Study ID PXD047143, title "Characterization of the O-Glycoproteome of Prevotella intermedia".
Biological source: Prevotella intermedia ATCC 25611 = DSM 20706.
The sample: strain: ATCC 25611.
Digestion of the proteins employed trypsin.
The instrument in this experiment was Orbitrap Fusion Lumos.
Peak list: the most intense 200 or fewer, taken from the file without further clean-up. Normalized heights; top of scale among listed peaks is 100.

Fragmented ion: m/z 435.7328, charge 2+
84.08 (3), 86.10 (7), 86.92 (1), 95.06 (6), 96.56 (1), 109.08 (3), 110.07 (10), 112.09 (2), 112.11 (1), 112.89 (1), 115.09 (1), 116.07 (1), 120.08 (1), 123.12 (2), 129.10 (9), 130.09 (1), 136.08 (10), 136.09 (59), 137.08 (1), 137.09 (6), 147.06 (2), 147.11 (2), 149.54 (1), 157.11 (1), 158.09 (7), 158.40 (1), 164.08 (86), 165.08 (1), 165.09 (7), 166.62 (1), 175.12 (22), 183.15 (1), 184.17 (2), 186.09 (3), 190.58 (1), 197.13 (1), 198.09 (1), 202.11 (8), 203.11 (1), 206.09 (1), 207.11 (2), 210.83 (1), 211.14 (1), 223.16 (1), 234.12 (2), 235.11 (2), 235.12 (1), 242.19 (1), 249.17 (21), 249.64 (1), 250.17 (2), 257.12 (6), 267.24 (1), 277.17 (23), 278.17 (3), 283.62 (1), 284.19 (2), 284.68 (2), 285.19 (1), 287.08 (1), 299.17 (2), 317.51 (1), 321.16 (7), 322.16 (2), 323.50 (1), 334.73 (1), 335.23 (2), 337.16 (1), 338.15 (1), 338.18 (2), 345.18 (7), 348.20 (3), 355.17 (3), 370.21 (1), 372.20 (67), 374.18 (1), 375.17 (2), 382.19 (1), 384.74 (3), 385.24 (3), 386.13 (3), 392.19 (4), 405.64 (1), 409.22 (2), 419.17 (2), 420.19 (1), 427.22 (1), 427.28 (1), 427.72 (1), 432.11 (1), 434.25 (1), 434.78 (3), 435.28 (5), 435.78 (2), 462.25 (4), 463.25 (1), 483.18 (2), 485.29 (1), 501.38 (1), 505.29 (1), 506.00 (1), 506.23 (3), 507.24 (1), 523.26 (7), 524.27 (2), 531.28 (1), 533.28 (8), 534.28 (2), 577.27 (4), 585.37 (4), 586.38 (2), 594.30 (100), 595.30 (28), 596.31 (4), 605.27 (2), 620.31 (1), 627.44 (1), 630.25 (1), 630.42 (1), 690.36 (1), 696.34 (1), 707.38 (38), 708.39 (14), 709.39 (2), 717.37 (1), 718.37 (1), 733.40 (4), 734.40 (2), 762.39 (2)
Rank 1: IHPQGYR, 0.75 or something unlisted, 0.25
Explained peaks: 86.10: immonium L/I, 110.07: immonium H, 112.09: immonium R-NH3, 136.08: immonium Y, 157.11: y1-H2O, 158.09: y1-NH3, 175.12: y1, 223.16: a2, 321.16: y2-NH3, 322.16: y2-NH3+i, 338.18: y2, 348.20: b3, 427.22: parent-NH3^2, 427.72: parent-NH3^2+i, 505.29: a5, 506.23: y4-NH3, 507.24: y4-NH3+i, 523.26: y4, 524.27: y4+i, 533.28: b5, 534.28: b5+i, 620.31: y5, 696.34: b6